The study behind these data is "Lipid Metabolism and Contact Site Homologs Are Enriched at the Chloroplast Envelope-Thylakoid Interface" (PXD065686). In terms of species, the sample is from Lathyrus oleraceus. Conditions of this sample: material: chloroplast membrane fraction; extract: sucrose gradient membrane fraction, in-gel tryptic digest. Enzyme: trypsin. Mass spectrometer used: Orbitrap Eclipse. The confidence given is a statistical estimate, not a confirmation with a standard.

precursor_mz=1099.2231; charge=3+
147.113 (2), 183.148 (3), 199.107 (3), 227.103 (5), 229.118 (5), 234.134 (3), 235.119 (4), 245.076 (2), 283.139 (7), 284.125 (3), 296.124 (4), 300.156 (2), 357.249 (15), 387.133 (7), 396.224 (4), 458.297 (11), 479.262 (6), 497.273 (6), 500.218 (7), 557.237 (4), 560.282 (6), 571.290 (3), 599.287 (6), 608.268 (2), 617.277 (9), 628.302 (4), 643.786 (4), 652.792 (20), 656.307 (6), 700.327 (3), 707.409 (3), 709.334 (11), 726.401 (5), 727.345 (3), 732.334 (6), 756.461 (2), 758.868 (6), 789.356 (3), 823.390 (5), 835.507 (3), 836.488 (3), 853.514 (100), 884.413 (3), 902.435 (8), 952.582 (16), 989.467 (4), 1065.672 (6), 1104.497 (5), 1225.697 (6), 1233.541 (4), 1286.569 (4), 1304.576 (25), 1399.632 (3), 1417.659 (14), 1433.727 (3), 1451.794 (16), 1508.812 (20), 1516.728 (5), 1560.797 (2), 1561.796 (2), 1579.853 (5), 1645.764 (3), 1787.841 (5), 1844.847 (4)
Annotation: y1 +K (147.113) | y3 +PI (357.249) | y4 +T (458.297) | y7 +GQI (756.461) | y8 +P (853.514) | y9 +V (952.582) | y10 +L (1065.672) | y11 +C(cam) (1225.697) | y13 +PE (1451.794) | y13++ (726.401) | y14 +G (1508.812) | y15 +A (1579.853) | b2 +HP (235.119) | b5 +DPI (560.282) | b7 +GN(deam) (732.334) | b8 +G (789.356) | b9 +L (902.435) | b10 +S (989.467) | b11 +D (1104.497) | b12 +E (1233.541) | b12++ (617.277) | b13 +A (1304.576) | b13++ (652.792) | b14 +I (1417.659) | b14++ (709.334) | b15 +V (1516.728) | b15++ (758.868) | b16 +E (1645.764) | b16++ (823.390) | b18 +AA (1787.841) | y8-H2O (835.507) | y8-NH3 (836.488) | b12-H2O++ (608.268) | b13-H2O (1286.569) | b13-H2O++ (643.786) | b14-H2O++ (700.327) | internal TP (199.107) | internal PE (227.103) | internal VE (229.118) | internal DE (245.076) | internal PGQ (283.139) | internal GPE (284.125) | internal VEA (300.156) | internal PEC(cam) (387.133) | internal PGQI (396.224) | internal PGQIT (497.273) | internal PEC(cam)L (500.218) | internal PEC(cam)LV (599.287)
Peptide: HPDPIGN(deam)GLSDEAIVEAAGPEC(cam)LVPGQITPIK [0.98]
Calculated mass: 3294.6442 Da
Error: +1.0 ppm
Bonds covered: 23 of 31
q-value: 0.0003
Observed mass: 3294.647 Da